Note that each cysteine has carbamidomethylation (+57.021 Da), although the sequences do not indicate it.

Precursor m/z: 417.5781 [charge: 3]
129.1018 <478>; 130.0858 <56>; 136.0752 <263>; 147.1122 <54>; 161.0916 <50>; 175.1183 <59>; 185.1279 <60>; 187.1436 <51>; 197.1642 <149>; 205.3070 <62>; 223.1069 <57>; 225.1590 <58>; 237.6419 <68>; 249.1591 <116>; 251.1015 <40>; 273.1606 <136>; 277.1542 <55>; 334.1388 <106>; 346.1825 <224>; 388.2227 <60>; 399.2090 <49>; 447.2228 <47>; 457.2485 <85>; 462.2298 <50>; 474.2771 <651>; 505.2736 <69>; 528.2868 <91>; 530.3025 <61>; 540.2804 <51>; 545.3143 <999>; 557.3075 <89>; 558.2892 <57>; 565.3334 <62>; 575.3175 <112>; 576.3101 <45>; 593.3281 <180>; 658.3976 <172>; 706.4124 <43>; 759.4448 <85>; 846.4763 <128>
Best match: KIYSTLAGNRK (prob. 99%)
PTMs: none
Chemical formula: C55H95N17O16
Theoretical neutral mass: 1249.7143 Da
Precursor mass error: -1.4 ppm
Protein: Electrogenic aspartate/glutamate antiporter SLC25A13, mitochondrial (Slc25a13, Q9QXX4)
Position in protein: 235-245
Peaks accounted for:
* 545.3143 = y5
* 474.2771 = y4
* 129.1018 = y1-H2O
* 136.0752 = Imm-Y
* 593.3281 = b5
* 658.3976 = y6
* 273.1606 = y5(2+)
* 846.4763 = y8
* 249.1591 = IY-CO internal
* 575.3175 = b5-H2O
* 528.2868 = y5-NH3
* 759.4448 = y7
* 457.2485 = y4-NH3
* 505.2736 = y9(2+)
* 237.6419 = y4(2+)
* 565.3334 = a5
* 185.1279 = LA internal
* 388.2227 = b3-NH3
* 225.1590 = b2-NH3
* 223.1069 = YS-CO internal
* 130.0858 = y1-NH3
* 277.1542 = IY internal
* 147.1122 = y1
* 399.2090 = AGNR internal
* 706.4124 = b6
* 251.1015 = YS internal

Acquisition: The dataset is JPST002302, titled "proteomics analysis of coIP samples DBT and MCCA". Sample origin: Mus musculus. Conditions of this sample: genotype: wild type; treatment: IgG control pull-down. Protein digestion was performed with trypsin. Instrument = Q Exactive; fragmentation = HCD.